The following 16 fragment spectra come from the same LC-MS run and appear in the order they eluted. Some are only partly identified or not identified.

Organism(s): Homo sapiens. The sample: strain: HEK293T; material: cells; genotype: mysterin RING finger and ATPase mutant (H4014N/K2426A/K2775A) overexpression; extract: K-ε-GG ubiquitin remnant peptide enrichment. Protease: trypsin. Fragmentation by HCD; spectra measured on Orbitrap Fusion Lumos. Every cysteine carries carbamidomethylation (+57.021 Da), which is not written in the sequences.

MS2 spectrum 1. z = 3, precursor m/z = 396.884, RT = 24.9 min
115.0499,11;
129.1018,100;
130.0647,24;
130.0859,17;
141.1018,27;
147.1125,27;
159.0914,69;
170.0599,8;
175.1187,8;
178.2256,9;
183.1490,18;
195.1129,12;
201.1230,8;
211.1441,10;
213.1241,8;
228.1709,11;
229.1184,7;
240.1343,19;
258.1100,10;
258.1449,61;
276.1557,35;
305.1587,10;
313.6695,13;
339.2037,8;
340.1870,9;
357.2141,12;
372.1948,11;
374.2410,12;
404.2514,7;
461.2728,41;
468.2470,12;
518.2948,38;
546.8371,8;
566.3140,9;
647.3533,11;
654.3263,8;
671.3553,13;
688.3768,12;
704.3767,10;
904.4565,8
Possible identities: unassigned

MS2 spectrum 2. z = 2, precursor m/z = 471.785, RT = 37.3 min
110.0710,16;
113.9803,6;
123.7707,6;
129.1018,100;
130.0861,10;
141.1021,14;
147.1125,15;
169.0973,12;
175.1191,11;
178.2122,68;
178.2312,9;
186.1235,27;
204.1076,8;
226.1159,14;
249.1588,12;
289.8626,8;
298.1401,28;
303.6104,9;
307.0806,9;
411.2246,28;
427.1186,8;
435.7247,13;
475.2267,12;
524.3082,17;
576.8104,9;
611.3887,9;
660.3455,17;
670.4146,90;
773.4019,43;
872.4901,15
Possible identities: none found

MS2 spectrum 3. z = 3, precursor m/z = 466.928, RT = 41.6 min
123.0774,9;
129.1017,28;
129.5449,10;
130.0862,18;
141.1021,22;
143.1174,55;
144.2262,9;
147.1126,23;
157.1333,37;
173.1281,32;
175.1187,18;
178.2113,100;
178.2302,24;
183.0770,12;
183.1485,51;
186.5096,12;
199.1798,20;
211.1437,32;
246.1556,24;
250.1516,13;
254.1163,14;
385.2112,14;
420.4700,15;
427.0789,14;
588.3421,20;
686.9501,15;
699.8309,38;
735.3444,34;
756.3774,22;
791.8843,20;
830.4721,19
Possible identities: no reliable match

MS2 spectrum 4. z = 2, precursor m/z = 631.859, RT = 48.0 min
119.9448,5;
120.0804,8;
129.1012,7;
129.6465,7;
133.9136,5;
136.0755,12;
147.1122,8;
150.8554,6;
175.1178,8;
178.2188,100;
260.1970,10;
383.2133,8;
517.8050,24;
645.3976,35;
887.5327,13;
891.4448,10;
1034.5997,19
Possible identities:
1) EVFK[+114.0429]TQGVIK	0.98
Cleavages seen: 5 of 9
Ion assignments:
mz,ion
147.1122,y1+
260.1970,y2+
645.3976,y6+
887.5327,y7+
1034.5997,y8+
517.8050,y8++
129.1012,y1-H2O+
120.0804,immonium F

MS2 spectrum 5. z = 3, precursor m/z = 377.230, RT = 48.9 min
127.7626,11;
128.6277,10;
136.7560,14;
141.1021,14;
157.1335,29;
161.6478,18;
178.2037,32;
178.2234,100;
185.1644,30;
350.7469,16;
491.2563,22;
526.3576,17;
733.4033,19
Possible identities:
1) LVAIK[+114.0429]CIAK	0.70
2) something else	0.30
Ion assignments:
mz,ion
491.2563,y4+
733.4033,y5+
185.1644,a2+

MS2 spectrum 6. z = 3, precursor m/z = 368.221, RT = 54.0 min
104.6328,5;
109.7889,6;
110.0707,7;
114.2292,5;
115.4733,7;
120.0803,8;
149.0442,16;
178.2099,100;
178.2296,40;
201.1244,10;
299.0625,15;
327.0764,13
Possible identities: not identified

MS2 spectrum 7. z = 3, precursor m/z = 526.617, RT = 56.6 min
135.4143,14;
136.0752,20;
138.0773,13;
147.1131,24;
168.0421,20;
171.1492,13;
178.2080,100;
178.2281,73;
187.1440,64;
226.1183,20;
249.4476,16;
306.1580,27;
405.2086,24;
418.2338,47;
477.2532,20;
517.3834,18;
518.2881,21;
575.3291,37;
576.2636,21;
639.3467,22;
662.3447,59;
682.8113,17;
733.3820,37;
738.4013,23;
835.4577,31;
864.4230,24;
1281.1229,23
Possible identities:
1) MGQK[+114.0429]IAPYSVEIK	0.90
Cleavages seen: 4 of 12
Ion assignments:
mz,ion
147.1131,y1+
575.3291,y5+
738.4013,y6+
835.4577,y7+
418.2338,y7++
576.2636,internal PYSVE
136.0752,immonium Y

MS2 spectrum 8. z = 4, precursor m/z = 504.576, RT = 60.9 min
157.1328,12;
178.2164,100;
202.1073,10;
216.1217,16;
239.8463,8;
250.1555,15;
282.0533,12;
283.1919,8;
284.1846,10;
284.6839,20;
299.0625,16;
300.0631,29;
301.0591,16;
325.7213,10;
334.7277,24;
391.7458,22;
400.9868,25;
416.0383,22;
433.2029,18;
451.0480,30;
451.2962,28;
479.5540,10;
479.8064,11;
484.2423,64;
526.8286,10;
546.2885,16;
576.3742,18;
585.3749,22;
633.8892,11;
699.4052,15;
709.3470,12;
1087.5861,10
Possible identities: no peptide assigned

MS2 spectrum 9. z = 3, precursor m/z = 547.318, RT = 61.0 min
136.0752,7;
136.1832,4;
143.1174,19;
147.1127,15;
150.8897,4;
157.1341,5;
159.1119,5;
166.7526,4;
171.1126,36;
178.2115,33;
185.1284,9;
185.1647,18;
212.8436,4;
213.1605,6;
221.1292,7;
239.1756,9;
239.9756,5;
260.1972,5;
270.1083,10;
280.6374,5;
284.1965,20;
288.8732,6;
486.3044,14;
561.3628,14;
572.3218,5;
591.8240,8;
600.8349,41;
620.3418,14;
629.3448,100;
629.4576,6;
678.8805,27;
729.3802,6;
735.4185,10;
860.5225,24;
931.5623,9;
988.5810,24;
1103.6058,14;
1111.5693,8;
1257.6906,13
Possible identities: not identified

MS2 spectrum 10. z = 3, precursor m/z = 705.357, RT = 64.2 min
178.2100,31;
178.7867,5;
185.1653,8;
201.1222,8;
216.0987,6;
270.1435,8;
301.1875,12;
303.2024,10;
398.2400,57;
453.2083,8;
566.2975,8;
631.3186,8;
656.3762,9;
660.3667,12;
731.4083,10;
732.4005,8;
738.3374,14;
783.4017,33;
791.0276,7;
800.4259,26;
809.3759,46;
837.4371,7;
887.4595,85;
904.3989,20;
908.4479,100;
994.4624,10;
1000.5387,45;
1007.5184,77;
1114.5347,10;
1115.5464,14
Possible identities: unidentified

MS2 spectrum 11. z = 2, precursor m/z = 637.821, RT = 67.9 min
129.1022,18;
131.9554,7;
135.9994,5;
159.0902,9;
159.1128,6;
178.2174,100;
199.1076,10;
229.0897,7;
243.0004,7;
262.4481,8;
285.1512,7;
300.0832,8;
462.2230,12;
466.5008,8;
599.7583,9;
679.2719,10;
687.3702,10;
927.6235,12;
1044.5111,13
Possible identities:
1) KHNYRNESAR	0.60
2) something else	0.40
Ion assignments:
mz,ion
462.2230,y4+

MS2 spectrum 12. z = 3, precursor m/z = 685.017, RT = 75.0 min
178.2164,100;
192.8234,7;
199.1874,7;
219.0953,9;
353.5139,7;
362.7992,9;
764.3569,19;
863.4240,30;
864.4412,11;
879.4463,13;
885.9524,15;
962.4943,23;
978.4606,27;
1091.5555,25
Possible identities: not identified

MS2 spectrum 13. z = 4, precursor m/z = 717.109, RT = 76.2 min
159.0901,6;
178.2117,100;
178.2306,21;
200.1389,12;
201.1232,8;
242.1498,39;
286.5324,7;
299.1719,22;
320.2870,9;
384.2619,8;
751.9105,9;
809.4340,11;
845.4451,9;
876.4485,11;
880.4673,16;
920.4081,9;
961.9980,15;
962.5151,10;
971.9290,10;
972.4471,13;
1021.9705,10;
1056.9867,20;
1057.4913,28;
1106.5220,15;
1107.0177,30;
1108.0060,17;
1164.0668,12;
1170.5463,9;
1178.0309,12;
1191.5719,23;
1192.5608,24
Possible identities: not identified

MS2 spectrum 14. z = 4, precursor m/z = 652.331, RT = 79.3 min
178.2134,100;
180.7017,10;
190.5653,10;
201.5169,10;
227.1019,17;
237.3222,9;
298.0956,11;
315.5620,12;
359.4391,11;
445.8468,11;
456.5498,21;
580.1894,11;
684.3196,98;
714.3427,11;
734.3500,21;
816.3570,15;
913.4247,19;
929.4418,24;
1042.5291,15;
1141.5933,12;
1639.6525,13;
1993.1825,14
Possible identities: unassigned

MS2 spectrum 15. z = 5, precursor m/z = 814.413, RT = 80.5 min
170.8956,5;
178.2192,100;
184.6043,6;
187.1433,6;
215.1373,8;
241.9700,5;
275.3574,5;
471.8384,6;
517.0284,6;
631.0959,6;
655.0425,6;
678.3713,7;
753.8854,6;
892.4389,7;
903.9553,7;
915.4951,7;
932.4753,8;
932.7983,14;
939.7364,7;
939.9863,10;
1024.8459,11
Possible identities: unassigned

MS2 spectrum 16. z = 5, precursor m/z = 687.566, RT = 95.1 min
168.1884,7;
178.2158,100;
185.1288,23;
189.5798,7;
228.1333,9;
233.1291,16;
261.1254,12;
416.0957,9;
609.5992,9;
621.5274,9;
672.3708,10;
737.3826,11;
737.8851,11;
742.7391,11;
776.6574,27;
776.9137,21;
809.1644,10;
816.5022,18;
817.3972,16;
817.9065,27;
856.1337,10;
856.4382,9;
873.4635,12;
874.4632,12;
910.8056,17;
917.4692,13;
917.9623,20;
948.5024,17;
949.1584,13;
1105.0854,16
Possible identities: no confident match